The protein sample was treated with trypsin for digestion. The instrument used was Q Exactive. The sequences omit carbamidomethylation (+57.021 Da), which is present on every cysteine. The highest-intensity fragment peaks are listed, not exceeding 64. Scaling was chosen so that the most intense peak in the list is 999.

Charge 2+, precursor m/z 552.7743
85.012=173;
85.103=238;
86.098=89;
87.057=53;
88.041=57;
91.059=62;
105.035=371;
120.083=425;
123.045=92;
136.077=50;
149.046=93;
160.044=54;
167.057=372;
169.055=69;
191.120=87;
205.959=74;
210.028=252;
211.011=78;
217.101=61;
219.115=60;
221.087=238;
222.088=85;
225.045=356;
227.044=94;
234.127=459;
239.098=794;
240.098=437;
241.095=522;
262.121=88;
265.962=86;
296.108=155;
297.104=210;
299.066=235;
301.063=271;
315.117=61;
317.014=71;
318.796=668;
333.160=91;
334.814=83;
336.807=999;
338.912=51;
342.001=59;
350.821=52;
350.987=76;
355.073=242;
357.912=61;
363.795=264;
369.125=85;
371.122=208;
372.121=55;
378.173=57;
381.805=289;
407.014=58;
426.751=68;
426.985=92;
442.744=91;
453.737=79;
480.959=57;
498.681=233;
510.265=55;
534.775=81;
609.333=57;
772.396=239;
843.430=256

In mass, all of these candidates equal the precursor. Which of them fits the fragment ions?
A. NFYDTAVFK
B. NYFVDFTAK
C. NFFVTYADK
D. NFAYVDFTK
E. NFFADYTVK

Option D. How many b and y ions match? 2 for A, 0 for B, 2 for C, 6 for D and 2 for E.

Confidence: 95%
Peak labels:
87.057 → a1
88.041 → immonium D
120.083 → immonium F
136.077 → immonium Y
234.127 → a2
262.121 → b2
333.160 → b3
510.265 → y4
609.333 → y5
772.396 → y6
843.430 → y7